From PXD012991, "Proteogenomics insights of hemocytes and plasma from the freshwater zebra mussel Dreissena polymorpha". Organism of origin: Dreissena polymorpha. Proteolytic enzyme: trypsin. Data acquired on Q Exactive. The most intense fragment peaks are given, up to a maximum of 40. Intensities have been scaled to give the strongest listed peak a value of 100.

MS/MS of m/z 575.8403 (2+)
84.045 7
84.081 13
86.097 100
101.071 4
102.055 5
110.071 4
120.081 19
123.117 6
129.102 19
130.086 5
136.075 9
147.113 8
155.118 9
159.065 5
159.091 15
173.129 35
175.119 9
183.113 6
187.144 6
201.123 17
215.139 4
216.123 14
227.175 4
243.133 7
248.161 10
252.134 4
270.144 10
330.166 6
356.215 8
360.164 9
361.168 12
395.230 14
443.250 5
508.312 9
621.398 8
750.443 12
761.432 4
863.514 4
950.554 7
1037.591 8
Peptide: LSSIELLFTK 0.99
PTMs: none | Elemental formula: C54H91N11O16 | Precursor neutral mass: 1149.666 Da | Residues the ladder does not order: none
Assigned peaks:
147.113	y1
248.161	y2
395.230	y3
508.312	y4
621.398	y5
750.443	y6
863.514	y7
950.554	y8
1037.591	y9
201.123	b2
129.102	y1-H2O
130.086	y1-NH3
183.113	b2-H2O
270.144	b3-H2O
173.129	a2
215.139	int IE-CO
227.175	int LL
243.133	int IE
330.166	int SIE
356.215	int IEL
443.250	int SIEL
84.045	immonium E-H2O
84.081	immonium K-NH3
86.097	immonium L/I
102.055	immonium E
120.081	immonium F